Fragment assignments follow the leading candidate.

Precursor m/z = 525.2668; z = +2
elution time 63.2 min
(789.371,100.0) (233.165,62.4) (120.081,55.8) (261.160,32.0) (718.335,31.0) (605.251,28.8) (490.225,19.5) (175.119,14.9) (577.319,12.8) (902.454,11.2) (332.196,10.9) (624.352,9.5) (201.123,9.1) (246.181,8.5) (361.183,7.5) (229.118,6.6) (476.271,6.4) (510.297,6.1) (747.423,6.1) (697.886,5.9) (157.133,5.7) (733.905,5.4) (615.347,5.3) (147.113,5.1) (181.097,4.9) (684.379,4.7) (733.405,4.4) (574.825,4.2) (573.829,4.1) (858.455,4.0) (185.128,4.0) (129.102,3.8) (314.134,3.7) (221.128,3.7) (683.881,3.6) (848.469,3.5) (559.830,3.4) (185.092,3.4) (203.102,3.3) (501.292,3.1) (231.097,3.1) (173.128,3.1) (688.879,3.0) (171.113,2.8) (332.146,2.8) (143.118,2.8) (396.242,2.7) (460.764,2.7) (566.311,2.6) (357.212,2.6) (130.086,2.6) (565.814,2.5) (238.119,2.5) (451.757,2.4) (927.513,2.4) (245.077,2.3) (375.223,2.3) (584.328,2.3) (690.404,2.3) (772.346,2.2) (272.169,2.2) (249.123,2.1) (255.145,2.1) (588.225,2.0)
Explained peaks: 120.081 Imm-F; 157.133 internal LA-CO; 175.119 y1; 185.128 internal LA; 201.123 internal LD-CO; 229.118 internal LD; 233.165 a2; 245.077 internal DE; 261.160 b2; 332.196 b3; 361.183 y3; 490.225 y4; 588.225 y5-NH3; 605.251 y5; 718.335 y6; 772.346 y7-NH3; 789.371 y7; 902.454 y8
Leading candidate: FLALDEADR
Confidence: 0.99
Share of listed intensity explained: 69%
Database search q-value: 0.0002
Precursor neutral mass: 1048.519 Da

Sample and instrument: Sampled organism(s): Arabidopsis thaliana. The study asks how blue light intensity reaches the Arabidopsis circadian clock, showing that CRY2 binds the clock protein PRR9 and limits its phosphorylation. Immunoprecipitation-mass spectrometry of PRR9-GFP from blue-light-exposed transgenic seedlings, in biological replicates, was used to map in vivo PRR9 phosphorylation sites. Proteins were digested with trypsin. Peptides were fragmented with HCD and the spectra were recorded on Orbitrap Fusion Lumos.